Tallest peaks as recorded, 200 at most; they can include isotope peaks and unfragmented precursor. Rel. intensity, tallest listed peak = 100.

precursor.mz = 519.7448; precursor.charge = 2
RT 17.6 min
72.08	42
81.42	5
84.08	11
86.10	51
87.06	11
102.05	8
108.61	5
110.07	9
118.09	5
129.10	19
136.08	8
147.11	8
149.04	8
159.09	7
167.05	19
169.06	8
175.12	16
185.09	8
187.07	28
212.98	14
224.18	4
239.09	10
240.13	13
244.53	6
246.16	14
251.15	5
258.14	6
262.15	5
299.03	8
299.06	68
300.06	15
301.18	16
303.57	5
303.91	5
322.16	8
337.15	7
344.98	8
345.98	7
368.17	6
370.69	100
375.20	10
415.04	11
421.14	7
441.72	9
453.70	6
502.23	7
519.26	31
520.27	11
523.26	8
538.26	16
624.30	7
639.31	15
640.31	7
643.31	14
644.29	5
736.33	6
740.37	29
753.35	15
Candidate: EGVNTYEAR
Assignment confidence: 99%
Other possibilities: none found
Error: -2.6 ppm; Explained intensity: 26%; Backbone bonds with an ion: 7 of 8; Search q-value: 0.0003; Taxon: Bos taurus
Assigned peaks: y1 = 175.12, y2 = 246.16, y3 = 375.20, y4 = 538.26, y5 = 639.31, y6 = 753.35, b2 = 187.07, y6-17 = 736.33, y6-18^2+ = 368.17, b2-18 = 169.06, a1 = 102.05, a3 = 258.14, imm. V = 72.08, imm. N = 87.06, imm. Y = 136.08, y5 M+1 = 640.31

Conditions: This sample is of Bos taurus origin. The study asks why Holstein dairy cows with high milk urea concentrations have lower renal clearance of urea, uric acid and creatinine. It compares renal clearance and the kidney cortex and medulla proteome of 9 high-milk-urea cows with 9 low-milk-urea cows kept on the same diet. Proteolytic enzyme: trypsin. Measurements were performed with Q Exactive HF as the instrument.